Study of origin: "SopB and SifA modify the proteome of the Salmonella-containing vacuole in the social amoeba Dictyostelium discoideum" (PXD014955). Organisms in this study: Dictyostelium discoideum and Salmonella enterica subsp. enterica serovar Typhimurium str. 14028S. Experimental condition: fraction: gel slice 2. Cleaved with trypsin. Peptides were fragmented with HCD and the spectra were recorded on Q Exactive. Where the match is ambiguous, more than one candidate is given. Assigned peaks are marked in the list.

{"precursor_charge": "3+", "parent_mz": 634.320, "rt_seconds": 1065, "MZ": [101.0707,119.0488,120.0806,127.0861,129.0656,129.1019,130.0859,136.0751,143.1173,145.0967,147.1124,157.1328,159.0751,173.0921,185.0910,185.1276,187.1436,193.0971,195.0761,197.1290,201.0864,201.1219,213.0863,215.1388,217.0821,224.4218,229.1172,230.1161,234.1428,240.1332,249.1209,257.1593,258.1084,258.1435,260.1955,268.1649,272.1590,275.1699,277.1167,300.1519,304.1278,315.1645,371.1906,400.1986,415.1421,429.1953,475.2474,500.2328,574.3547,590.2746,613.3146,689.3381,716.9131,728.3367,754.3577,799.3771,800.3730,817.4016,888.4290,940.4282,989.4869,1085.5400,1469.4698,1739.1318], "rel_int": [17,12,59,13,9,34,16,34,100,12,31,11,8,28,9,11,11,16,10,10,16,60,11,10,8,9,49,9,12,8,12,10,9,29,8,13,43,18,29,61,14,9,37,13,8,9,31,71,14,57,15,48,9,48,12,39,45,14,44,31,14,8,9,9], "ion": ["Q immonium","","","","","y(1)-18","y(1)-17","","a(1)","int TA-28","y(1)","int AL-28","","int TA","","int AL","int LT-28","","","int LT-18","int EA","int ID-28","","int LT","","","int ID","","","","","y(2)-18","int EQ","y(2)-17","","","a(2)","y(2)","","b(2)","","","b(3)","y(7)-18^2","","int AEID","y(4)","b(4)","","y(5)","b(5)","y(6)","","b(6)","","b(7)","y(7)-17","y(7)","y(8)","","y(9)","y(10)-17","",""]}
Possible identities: {"[Carbamidomethyl]-LEAEIDALTAQVDAEQK": 0.65, "LE[Carbamidomethyl]AEIDALTAQVDAEQK": 0.10, "something else": 0.25}
Precursor neutral mass: 1899.938 Da